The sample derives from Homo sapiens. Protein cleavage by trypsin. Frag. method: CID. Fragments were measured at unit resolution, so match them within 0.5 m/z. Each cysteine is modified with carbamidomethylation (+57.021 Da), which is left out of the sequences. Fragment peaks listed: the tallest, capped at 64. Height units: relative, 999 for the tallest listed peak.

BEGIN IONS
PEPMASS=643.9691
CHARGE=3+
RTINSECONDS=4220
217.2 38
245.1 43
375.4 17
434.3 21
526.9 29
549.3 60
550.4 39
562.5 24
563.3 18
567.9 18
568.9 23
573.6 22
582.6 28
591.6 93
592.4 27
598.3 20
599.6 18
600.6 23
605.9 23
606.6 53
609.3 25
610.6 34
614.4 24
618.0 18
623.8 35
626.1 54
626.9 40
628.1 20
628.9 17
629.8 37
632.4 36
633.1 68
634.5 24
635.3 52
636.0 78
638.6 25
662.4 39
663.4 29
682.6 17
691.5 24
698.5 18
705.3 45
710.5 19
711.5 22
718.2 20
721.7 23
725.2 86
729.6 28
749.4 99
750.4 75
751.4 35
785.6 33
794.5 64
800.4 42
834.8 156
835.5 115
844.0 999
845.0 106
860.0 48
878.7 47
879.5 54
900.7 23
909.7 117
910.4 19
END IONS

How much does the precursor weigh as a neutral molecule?
The value is 1928.885 Da, the product of (m/z − 1.00728) and 3.

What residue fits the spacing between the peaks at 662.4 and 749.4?
Subtraction gives 87.0, which matches the residue mass of serine (S) (87.0).

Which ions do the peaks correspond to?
[(434.3, "y3"), (549.3, "y4"), (662.4, "y5"), (749.4, "y6"), (245.1, "b2"), (711.5, "b6"), (526.9, "b9++"), (591.6, "b10++"), (217.2, "a2"), (834.8, "y14-H2O++ or y14-NH3++")]

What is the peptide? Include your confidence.
LMVEHTPDEESIDWTK [99%]

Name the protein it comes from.
Vesicular integral-membrane protein VIP36 (LMAN2, Q12907), residues 276 to 291.